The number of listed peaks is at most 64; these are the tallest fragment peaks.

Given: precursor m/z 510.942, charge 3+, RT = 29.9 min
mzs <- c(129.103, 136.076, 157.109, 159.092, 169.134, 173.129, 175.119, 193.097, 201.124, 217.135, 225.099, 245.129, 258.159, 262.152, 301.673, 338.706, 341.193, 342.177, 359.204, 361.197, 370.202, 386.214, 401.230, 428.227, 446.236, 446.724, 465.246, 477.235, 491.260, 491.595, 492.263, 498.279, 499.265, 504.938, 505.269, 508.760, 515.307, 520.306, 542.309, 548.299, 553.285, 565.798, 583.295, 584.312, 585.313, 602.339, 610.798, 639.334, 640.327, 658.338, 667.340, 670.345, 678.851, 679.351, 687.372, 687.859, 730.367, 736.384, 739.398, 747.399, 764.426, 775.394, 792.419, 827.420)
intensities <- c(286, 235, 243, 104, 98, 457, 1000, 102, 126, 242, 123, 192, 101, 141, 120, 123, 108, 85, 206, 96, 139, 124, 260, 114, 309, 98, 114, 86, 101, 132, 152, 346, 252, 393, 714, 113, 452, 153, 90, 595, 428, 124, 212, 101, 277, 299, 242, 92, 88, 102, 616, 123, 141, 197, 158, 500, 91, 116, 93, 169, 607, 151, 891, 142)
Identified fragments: no ion series assigned
Sequence: none found

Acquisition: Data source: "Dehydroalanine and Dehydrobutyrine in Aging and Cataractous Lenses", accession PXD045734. Source organism: Homo sapiens. Recorded for this sample: material: lens fiber cells; extract: urea-soluble fraction. The protease used was trypsin. Spectra from Q Exactive, fragmentation method HCD.